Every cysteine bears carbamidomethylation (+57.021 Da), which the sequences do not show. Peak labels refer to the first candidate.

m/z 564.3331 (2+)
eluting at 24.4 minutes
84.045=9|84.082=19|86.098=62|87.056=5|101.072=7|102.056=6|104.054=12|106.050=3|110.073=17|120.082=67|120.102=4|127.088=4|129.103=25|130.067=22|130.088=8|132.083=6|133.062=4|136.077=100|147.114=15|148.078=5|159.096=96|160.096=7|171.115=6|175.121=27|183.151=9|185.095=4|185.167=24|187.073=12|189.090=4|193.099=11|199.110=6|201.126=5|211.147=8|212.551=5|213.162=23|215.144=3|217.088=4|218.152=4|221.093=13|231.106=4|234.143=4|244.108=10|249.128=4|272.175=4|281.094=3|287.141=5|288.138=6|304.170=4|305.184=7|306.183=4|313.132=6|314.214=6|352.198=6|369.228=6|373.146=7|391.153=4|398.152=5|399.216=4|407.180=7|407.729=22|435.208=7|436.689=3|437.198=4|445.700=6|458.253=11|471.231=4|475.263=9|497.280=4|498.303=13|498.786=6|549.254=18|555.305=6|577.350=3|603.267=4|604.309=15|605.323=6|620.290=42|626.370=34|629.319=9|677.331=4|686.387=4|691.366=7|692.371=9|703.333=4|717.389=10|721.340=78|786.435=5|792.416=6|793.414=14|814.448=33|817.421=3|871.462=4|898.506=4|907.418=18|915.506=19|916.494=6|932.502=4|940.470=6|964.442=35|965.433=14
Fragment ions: 84.045 immonium E-H2O, 86.098 immonium L/I, 101.072 immonium Q, 102.056 immonium E, 175.121 y1, 185.167 a2, 213.162 b2, 314.214 b3, 399.216 y7-NH3^2, 407.729 y7^2, 458.253 y8^2, 475.263 y4, 498.786 y9-H2O^2, 604.309 y5, 717.389 y6, 814.448 y7, 915.506 y8
What it could be:
* IVTPIEAQTR: 99%
Molecular formula: C49H86N14O16
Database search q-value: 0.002
Taxon: Homo sapiens
Measured neutral mass: 1126.652 Da
Specificity: one end was not made by the enzyme
Residues the ladder does not order: I1-V2, A7-T9

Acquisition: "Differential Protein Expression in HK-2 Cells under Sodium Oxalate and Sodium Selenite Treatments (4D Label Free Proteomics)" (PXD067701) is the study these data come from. The sample originates from Homo sapiens. Sample details: strain: HK-2; material: cells; treatment: sodium oxalate. Proteins were subjected to digestion with trypsin. Fragment spectra were generated by HCD and measured on Q Exactive.